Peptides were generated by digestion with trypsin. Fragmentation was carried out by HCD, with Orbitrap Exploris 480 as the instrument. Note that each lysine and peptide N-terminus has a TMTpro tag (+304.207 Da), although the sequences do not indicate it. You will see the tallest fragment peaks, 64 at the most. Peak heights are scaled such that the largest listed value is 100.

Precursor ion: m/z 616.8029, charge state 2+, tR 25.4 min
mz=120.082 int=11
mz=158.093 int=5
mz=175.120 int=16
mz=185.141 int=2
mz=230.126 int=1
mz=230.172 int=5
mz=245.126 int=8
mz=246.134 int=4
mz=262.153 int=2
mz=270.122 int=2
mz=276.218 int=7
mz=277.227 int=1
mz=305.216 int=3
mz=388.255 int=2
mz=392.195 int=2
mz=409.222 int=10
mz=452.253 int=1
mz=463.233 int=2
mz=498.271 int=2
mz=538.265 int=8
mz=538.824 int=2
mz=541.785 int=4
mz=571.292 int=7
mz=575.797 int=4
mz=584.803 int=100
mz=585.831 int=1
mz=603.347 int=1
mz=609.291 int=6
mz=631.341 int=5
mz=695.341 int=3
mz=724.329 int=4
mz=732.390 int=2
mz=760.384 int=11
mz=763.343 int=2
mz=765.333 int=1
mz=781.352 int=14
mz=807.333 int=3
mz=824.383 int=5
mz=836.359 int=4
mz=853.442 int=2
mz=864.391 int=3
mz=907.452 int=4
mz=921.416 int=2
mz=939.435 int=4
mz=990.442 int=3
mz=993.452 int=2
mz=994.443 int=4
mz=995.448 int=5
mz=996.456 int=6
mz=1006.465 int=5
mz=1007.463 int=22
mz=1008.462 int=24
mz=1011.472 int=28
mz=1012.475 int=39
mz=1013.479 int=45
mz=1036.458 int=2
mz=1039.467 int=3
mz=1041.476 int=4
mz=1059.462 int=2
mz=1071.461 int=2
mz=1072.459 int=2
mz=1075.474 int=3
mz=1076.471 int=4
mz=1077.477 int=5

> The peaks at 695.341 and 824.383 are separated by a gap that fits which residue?
Gap of 129.042 observed, consistent with residue mass 129.043 for glutamate (E).

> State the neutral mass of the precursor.
It comes to 1231.591 Da, via (m/z − 1.00728) × 2.

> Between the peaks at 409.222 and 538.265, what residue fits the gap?
The step is 129.043; glutamate (E) has residue mass 129.043 and matches it.

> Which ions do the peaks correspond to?
175.120 [y1], 262.153 [y2], 409.222 [y3], 538.265 [y4], 724.329 [y6], 781.352 [y7], 452.253 [b1], 695.341 [b4], 824.383 [b5], 158.093 [y1-NH3], 245.126 [y2-NH3], 392.195 [y3-NH3], 763.343 [y7-H2O], 631.341 [b4-CH4SO], 760.384 [b5-CH4SO], 907.452 [b6-CH4SO], 584.803 [precursor-CH4SO 2+], 120.082 [imm F], 305.216 [whole tag]

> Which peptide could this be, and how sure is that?
M[+15.9949]GGEEFSR (99%)

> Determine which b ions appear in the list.
b1, b4 and b5.

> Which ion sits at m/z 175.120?
The ion observed at m/z 175.120 is y1. It represents the last residue (R), charge 1+.